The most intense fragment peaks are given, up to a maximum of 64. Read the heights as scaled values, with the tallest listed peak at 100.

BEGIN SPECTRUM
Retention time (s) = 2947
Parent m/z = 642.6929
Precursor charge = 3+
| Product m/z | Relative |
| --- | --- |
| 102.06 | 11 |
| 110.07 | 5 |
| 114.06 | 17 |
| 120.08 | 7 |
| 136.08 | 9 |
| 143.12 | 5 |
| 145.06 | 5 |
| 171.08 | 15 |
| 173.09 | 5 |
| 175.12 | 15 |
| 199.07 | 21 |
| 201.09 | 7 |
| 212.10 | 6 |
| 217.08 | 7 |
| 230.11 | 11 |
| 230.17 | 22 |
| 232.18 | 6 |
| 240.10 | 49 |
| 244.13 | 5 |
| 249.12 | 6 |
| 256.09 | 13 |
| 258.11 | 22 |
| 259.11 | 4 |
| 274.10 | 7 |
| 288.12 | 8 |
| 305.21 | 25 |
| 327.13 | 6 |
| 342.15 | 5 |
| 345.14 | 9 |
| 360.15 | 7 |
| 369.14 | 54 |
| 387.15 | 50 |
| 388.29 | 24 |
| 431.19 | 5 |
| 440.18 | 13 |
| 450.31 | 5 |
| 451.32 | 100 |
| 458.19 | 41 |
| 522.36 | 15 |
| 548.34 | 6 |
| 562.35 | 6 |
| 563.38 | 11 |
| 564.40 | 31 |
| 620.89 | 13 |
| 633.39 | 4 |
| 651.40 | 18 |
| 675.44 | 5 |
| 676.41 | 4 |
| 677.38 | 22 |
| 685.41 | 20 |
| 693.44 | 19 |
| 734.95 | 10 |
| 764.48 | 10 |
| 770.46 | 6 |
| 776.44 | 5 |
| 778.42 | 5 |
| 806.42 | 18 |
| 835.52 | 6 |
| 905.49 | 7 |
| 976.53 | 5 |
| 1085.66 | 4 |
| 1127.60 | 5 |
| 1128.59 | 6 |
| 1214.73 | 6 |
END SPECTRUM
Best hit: [+42.0106]-AGSEAVEDK[+304.2071]EIK[+304.2071] (99%)
Matched peaks: 451.32 [y1], 369.14 [b4-H2O], 387.15 [b4], 240.10 [b3-H2O], 458.19 [b5], 564.40 [y2], 305.21 [whole tag], 258.11 [b3], 677.38 [internal-EDK[+304.2071]], 199.07 [internal-SE-H2O], 685.41 [y6++], 693.44 [y3], 806.42 [internal-EDK[+304.2071]E], 114.06 [b1], 171.08 [b2], 620.89 [y5++], 440.18 [b5-H2O], 256.09 [internal-GSE-H2O], 102.06 [Imm-E], 563.38 [y4++], 230.11 [a3], 734.95 [y7++], 345.14 [internal-GSEA], 288.12 [internal-SEA], 217.08 [internal-SE], 274.10 [internal-GSE], 201.09 [internal-EA], 770.46 [y8++], 548.34 [internal-DK[+304.2071]], 562.35 [internal-K[+304.2071]E], 776.44 [internal-VEDK[+304.2071]], 145.06 [internal-GS], 173.09 [internal-EA-CO], 675.44 [y3-H2O]

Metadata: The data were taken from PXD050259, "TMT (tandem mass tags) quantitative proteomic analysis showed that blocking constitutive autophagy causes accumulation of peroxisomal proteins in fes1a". The sample analysed here came from Arabidopsis thaliana. Proteins were subjected to digestion with trypsin. The instrument in this experiment was Q Exactive HF; ions were fragmented by HCD.